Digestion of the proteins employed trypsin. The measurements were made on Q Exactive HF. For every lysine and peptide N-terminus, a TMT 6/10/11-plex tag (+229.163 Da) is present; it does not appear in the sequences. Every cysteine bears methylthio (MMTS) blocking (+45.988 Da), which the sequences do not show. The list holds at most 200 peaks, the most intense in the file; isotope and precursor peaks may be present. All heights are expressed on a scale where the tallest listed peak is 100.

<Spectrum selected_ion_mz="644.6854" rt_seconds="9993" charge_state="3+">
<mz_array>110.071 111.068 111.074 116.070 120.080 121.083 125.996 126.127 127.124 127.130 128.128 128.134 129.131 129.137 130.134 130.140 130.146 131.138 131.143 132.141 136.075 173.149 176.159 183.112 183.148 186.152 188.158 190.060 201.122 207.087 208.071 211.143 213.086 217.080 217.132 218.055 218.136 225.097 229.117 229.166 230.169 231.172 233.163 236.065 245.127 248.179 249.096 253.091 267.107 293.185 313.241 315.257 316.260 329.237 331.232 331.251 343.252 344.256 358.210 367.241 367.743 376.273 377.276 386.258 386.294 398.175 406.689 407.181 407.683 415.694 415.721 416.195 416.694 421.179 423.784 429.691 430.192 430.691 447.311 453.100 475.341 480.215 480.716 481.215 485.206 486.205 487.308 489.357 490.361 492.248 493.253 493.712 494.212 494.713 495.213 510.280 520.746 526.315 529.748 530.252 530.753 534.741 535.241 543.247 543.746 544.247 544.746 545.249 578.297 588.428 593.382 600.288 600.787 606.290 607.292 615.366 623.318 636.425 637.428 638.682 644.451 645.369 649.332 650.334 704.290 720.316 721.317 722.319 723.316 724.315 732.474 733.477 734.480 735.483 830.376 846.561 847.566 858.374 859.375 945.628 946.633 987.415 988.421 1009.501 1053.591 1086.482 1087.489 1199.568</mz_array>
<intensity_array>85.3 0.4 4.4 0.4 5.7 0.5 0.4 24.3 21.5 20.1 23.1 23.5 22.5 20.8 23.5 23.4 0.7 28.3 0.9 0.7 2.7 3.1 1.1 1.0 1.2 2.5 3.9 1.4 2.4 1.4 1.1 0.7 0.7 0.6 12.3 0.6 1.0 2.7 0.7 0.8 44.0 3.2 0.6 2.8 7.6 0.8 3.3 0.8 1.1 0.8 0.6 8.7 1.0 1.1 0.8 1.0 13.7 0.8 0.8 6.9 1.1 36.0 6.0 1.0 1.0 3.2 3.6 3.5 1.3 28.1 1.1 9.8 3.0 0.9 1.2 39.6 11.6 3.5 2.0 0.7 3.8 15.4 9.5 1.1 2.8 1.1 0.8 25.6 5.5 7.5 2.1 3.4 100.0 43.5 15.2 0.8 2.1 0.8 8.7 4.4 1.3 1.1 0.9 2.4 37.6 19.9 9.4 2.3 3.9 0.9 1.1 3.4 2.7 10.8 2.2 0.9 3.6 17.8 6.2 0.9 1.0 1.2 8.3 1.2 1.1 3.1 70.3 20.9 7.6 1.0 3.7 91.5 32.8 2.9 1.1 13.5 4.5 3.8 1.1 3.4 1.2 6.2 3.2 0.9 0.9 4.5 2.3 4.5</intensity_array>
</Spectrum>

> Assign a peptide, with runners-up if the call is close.
LCNDHEVLPFIK, high

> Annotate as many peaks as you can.
110.071 Imm-H | 111.074 Imm-H+i | 120.080 Imm-F | 121.083 Imm-F+i | 126.127 tag reporter | 127.124 tag reporter | 127.130 tag reporter | 128.128 tag reporter | 128.134 tag reporter | 129.131 tag reporter | 129.137 tag reporter | 130.134 tag reporter | 130.140 tag reporter | 130.146 tag reporter | 131.138 tag reporter | 131.143 tag reporter | 132.141 tag reporter+i | 183.148 internal LP-CO | 201.122 internal EV-CO | 211.143 internal LP | 217.132 internal PF-CO | 218.136 internal PF-CO+i | 225.097 internal DH-CO | 229.117 internal EV | 230.169 intact tag | 231.172 intact tag+i | 245.127 internal PF | 249.096 internal HE-H2O | 253.091 internal DH | 267.107 internal HE | 315.257 a1 | 316.260 a1+i | 343.252 b1 | 344.256 b1+i | 358.210 internal LPF | 367.241 y4^2 | 367.743 y4^2+i | 376.273 y1 | 377.276 y1+i | 421.179 b5-NH3^2 | 423.784 y5^2 | 429.691 b5^2 | 430.192 b5^2+i | 430.691 b5^2+2i | 485.206 b6-H2O^2 | 489.357 y2 | 490.361 y2+i | 492.248 b2 | 493.253 b2+i | 494.212 b6^2 | 494.713 b6^2+i | 495.213 b6^2+2i | 534.741 b7-H2O^2 | 535.241 b7-H2O^2+i | 543.746 b7^2 | 544.247 b7^2+i | 544.746 b7^2+2i | 545.249 b7^2+3i | 578.297 a3 | 600.288 b8^2 | 600.787 b8^2+i | 606.290 b3 | 607.292 b3+i | 636.425 y3 | 637.428 y3+i | 638.682 prec-H2O^3 | 704.290 b4-NH3 | 721.317 b4 | 722.319 b4+i | 733.477 y4 | 734.480 y4+i | 735.483 y4+2i | 830.376 a5 | 846.561 y5 | 847.566 y5+i | 858.374 b5 | 859.375 b5+i | 945.628 y6 | 946.633 y6+i | 987.415 b6 | 988.421 b6+i | 1086.482 b7 | 1087.489 b7+i | 1199.568 b8

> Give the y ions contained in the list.
y1, y2, y3, y4, y5 and y6.

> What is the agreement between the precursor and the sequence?
Theoretical m/z = 644.6878, thus error = -3.7 ppm.